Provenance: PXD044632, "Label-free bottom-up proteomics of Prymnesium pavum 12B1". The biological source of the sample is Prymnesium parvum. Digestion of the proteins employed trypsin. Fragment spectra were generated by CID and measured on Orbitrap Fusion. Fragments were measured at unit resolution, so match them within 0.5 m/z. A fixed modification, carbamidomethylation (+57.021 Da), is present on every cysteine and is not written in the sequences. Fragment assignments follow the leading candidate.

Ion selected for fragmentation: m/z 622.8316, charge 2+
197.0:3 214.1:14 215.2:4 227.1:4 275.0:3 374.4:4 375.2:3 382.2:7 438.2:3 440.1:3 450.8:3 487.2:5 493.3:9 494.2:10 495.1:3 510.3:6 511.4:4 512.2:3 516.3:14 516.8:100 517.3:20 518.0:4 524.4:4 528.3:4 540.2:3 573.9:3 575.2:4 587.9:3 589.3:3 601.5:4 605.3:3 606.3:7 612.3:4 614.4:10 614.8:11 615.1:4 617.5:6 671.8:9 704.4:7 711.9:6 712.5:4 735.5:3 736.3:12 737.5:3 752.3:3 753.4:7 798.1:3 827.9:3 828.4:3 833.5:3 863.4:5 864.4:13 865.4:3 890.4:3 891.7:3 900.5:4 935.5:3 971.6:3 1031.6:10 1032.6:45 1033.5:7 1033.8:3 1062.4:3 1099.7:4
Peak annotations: 197.0 = b2-NH3, 214.1 = b2, 382.2 = b4, 493.3 = y4, 510.3 = b6, 516.3 = y10++, 606.3 = b7-NH3, 614.8 = precursor-NH3++, 863.4 = y8, 1031.6 = y10
Likeliest peptide: VNPAGALEFAQK
Estimated probability: 90%
Other contenders: none
Modified residues: none; Monoisotopic mass: 1243.6561 Da; Precursor error: -6.0 ppm; Intensity explained: 18%; Bond coverage: 4 of 11; Protein match: Clathrin heavy chain linker core motif domain-containing protein (AB1Y20_005213, A0AB34J3M4); Taxon: Prymnesium parvum